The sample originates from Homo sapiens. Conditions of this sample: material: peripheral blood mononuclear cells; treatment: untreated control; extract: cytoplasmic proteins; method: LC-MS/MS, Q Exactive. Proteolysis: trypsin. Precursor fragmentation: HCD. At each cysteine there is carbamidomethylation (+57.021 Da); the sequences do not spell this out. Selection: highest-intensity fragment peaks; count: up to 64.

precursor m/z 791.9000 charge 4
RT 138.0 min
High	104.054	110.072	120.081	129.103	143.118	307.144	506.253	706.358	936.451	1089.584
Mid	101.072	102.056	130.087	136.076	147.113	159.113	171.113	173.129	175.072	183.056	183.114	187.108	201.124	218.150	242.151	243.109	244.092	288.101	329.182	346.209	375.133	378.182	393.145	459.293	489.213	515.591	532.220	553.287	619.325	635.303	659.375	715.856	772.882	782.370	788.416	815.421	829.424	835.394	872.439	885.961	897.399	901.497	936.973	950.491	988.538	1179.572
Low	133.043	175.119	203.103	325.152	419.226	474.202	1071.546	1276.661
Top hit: AVNEKSCNCLLLKVNQ[Deamidated]IGSVTESLQACK 60%; AVNEKSCNCLLLKVN[Deamidated]QIGSVTESLQACK 25%
Fragment matches for the first candidate:
129.10 → y1-H2O
936.45 → y8
143.12 → a2
706.36 → y6
307.14 → y2
378.18 → y3
171.11 → b2
147.11 → y1
835.39 → y7
101.07 → imm. Q
489.21 → y4-NH3
130.09 → y1-NH3
1179.57 → y11
102.06 → imm. E
329.18 → int SLQ
815.42 → b14 2+
936.97 → b16 2+
619.33 → y5
532.22 → b9 2+
133.04 → imm. C(cam)